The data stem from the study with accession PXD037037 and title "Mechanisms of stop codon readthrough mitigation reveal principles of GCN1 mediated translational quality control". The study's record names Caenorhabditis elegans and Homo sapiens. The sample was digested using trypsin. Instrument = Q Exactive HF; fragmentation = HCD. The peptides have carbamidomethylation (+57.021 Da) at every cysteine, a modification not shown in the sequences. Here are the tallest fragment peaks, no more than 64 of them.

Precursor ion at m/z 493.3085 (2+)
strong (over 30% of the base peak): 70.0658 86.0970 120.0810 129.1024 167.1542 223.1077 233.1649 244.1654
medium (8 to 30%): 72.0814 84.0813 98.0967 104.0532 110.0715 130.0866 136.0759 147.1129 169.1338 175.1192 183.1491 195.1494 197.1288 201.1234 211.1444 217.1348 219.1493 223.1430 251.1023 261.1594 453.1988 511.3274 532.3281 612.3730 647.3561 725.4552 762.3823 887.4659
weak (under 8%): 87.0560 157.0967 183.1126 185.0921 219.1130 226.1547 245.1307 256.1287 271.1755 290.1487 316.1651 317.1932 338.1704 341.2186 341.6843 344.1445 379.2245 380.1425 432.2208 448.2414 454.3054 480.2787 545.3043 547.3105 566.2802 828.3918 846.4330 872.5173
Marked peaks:
y1 +K: 147.1129
y2 +P: 244.1654
y4 +PL: 454.3054
y5 +G: 511.3274
y6 +T: 612.3730
y7 +L: 725.4552
y8 +F: 872.5173
b2 +LF: 261.1594
y1-H2O: 129.1024
y1-NH3: 130.0866
y2-H2O: 226.1547
a2: 233.1649
internal PL-CO: 183.1491
internal PL: 211.1444
internal TGP: 256.1287
Imm-P: 70.0658
Imm-K-NH3: 84.0813
Imm-L/I: 86.0970
Imm-F: 120.0810
Top hit: LFLTGPLPK
Est. probability: 99%
Modifications: none; Formula: C49H80N10O11; Monoisotopic mass: 984.6008 Da; Intensity explained: 51%; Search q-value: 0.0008; From protein: NCK (Non-Catalytic region of tyrosine Kinase) adaptor protein family (nck-1, Q95PX0); Measured neutral mass: 984.602 Da